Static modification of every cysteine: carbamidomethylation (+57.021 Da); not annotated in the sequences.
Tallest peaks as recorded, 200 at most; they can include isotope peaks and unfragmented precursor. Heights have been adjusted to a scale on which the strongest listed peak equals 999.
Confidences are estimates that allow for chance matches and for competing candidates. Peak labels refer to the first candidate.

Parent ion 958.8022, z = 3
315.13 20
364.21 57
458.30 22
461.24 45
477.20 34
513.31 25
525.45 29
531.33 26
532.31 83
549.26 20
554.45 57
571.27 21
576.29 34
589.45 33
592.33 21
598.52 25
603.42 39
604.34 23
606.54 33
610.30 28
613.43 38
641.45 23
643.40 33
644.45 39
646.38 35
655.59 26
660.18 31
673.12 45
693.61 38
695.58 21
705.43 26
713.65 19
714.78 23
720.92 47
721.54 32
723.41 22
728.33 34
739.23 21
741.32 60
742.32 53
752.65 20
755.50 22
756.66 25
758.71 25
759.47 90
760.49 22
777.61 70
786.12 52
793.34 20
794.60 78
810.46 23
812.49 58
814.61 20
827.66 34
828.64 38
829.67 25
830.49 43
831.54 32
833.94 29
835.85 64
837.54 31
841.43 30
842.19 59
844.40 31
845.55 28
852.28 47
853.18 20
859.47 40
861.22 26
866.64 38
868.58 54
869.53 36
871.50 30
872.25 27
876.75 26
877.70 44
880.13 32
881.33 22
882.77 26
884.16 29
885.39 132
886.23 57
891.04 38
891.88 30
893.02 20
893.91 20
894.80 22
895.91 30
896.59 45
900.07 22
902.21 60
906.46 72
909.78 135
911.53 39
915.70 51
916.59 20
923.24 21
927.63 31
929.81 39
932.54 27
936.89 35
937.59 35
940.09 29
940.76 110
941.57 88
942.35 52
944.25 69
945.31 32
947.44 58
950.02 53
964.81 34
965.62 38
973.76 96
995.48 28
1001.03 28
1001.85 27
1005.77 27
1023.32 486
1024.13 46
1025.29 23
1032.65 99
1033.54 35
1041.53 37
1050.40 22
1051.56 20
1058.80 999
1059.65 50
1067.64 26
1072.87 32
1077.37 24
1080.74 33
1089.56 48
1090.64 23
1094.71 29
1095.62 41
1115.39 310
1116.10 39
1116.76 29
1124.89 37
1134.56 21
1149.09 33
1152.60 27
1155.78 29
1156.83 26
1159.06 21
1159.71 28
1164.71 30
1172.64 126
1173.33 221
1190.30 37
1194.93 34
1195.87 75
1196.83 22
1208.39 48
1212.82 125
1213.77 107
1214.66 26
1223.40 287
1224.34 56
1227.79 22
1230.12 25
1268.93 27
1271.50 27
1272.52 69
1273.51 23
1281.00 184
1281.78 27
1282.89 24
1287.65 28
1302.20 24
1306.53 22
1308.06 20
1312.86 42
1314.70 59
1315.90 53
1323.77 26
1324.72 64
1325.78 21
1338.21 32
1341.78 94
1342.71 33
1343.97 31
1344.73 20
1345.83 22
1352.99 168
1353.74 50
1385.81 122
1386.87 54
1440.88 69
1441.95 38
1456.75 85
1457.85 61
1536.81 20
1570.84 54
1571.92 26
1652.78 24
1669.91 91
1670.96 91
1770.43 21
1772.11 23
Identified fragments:
643.40: y5
871.50: y7 +LD
909.78: y15++
973.76: y16++ +Q
1023.32: y17++ +V
1058.80: y18++ +A
1115.39: y19++ +I
1223.40: y21++ +TD
1281.00: y22++ +D
1352.99: y24++ +GS
315.13: b4
531.33: b6 +DT
759.47: b8 +DI
830.49: b9 +A
1287.65: b13
1173.33: b22++
940.76: y8-H2O
1456.75: y12-H2O
885.39: b17-H2O++
1172.64: b12 or y20++
760.49: b8 isotope
1457.85: y12-H2O isotope
Putative IDs:
1) GLGSDTDIAVQDDIEEEESLDIVRQK, 90%
Modifications: none; Elemental formula: C119H196N32O50; Error: +2.4 ppm; Explained intensity: 35%; Cleavages seen: 13 of 25; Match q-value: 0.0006; Protein's organism: Bacillus subtilis; Observed mass: 2873.385 Da; Cleavage: one end was not made by the enzyme

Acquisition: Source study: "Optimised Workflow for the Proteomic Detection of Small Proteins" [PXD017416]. The origin of the sample is Bacillus subtilis subsp. subtilis str. 168. Experimental condition: strain: 168 trp+; material: cells (intracellular proteins); extract: Lys-C digest; method: LTQ Orbitrap Elite, CID. How were the ions fragmented? By CID. The fragment scans are low resolution (about ±0.5 m/z).